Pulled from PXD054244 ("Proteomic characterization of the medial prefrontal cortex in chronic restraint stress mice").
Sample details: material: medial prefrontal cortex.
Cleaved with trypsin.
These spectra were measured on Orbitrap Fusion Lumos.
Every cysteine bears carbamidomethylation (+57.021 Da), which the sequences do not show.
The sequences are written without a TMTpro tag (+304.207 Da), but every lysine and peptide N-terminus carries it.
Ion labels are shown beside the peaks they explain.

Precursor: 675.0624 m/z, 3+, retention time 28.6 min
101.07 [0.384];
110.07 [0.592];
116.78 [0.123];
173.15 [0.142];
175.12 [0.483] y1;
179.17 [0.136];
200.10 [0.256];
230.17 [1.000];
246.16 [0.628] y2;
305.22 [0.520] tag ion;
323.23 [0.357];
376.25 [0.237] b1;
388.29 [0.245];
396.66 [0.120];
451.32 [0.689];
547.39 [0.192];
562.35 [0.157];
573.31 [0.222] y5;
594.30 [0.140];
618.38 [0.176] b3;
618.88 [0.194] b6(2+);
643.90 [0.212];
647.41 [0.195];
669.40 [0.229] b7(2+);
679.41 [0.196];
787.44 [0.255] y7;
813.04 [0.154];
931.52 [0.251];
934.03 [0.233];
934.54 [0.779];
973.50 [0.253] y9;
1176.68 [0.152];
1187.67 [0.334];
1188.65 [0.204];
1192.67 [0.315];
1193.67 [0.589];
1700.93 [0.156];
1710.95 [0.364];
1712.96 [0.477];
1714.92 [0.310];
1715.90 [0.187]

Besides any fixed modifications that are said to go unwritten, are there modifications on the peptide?
No modifications to list.

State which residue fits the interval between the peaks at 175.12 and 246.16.
A gap of 71.04 fits alanine (A), residue mass 71.04.

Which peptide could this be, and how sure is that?
AIEKGETLPTEAR [confident, 99%]

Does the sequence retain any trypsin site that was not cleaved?
1 left uncut: after K4.

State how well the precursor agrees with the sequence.
Error in ppm: +2.3 (calculated m/z 675.0608).